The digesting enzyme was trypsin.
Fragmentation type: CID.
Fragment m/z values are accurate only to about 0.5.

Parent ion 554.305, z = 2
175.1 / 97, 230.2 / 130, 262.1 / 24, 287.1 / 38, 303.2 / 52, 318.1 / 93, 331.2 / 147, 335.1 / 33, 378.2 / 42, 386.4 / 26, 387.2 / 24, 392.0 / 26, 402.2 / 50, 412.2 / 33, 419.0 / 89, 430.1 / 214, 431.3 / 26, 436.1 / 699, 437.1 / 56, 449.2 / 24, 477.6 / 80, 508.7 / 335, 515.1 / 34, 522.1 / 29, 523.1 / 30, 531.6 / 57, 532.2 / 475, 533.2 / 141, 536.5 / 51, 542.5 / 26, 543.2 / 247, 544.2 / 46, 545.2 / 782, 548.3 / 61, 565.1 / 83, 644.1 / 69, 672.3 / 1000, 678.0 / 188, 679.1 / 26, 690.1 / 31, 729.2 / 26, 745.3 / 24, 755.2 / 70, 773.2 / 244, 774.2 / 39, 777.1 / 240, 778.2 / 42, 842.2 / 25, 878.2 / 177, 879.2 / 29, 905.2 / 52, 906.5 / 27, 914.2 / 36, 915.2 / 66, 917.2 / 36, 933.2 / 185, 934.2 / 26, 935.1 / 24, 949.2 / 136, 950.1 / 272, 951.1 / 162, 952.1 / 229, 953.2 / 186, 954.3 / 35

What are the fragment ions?
- y1, 175.1
- y2, 335.1
- y3, 436.1
- y4, 565.1
- y5, 678.0
- y6, 777.1
- b1, 331.2
- b2, 430.1
- b3, 543.2
- b4, 672.3
- b5, 773.2
- b6, 933.2
- y2-NH3, 318.1
- y3-NH3, 419.0
- b2-H2O, 412.2
- b5-H2O, 755.2
- b6-H2O, 915.2
- a2, 402.2
- a3, 515.1
- a5, 745.3
- parent-H2O^2+, 545.2
- b2 iso1, 431.3
- y3 iso1, 437.1
- b3 iso1, 544.2
- y5 iso1, 679.1
- b5 iso1, 774.2
- y6 iso1, 778.2
- b6 iso1, 934.2

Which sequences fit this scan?
[+229.1629]-TVIETC[+57.0215]R 99%

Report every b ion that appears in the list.
b1, b2, b3, b4, b5 and b6.

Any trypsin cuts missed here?
None.

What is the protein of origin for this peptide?
Sterol-4-alpha-carboxylate 3-dehydrogenase, decarboxylating (Nsdhl, Q9R1J0), residues 116 to 122.